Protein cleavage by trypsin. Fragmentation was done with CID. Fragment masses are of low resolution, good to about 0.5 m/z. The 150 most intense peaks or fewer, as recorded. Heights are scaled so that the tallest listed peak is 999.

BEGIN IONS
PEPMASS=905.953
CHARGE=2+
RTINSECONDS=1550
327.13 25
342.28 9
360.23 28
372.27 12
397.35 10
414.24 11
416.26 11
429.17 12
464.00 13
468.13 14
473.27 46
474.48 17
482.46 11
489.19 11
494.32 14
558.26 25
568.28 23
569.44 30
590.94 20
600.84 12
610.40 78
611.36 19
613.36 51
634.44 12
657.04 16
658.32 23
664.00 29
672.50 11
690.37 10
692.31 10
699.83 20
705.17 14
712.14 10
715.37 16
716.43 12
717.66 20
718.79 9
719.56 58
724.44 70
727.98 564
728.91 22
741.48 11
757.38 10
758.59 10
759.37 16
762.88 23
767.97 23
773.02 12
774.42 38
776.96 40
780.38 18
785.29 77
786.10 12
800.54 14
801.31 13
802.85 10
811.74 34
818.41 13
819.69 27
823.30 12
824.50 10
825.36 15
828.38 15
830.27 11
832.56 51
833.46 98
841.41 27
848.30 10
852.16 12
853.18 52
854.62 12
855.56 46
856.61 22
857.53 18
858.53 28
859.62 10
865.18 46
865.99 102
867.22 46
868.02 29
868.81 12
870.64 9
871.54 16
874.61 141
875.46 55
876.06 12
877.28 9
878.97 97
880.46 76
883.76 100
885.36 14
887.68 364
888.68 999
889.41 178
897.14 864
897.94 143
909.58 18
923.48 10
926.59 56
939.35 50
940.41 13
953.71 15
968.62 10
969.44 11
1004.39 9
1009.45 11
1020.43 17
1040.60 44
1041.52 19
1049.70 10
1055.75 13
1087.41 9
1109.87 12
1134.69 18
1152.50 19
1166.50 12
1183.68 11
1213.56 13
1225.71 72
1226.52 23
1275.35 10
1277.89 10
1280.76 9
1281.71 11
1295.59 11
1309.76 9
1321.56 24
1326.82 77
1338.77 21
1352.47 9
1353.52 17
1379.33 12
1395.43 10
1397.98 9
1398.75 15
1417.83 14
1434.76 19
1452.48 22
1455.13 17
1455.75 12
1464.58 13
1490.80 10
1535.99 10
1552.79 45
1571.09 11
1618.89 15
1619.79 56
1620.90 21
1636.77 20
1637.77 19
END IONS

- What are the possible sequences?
  QIDGATGQNAMNHIK[+57.0215]R [90%]

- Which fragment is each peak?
  360.23 y2+; 473.27 y3+; 558.26 a6+; 568.28 b6-H2O+; 569.44 b6-NH3+; 610.40 y4+; 611.36 y4+ 13C; 613.36 y10++; 664.00 y11++; 724.44 y5+; 727.98 y13++; 855.56 y6+; 856.61 y6+ 13C; 897.14 precursor-H2O++; 926.59 y7+; 939.35 b10-NH3+; 940.41 b10-NH3+ 13C; 1040.60 y8+; 1041.52 y8+ 13C; 1225.71 y10+; 1226.52 y10+ 13C; 1321.56 b13-NH3+; 1326.82 y11+; 1338.77 b13+; 1552.79 y14-NH3+; 1619.79 b15-NH3+; 1620.90 b15-NH3+ 13C; 1636.77 b15+; 1637.77 b15+ 13C

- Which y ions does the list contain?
  y2, y3, y4, y5, y6, y7, y8, y10, y11 and y13.